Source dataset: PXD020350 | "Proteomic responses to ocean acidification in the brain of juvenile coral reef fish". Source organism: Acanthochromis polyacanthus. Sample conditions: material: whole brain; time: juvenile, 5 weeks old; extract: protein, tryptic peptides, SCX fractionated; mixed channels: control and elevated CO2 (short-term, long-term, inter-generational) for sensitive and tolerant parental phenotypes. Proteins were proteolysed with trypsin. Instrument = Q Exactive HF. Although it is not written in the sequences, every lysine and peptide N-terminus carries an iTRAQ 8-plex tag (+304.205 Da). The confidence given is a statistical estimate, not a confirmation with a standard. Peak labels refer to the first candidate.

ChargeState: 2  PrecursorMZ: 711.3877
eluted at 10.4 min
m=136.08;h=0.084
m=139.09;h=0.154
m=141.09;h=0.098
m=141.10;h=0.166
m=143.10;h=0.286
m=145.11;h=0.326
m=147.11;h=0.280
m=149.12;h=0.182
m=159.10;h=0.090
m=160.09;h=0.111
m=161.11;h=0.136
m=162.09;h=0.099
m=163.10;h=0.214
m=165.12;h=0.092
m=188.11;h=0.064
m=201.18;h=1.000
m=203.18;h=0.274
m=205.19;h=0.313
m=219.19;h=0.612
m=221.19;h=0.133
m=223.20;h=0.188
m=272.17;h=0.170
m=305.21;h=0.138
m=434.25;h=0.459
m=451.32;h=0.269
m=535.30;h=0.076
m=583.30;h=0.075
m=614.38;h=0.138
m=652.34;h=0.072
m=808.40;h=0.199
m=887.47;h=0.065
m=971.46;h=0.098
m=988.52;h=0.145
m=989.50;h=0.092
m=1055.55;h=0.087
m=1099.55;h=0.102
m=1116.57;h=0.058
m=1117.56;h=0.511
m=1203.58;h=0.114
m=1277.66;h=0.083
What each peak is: y(1) = 451.32, y(2) = 614.38, y(5) = 887.47, y(6) = 988.52, b(1) = 434.25, b(2) = 535.30, b(5) = 808.40, b(6) = 971.46, Y immonium = 136.08, tag ion = 305.21
Top candidate: ETSGEYK
Chance of being right: 99%
Neutral mass: 1420.761 Da; Residues the ladder does not order: S3-E5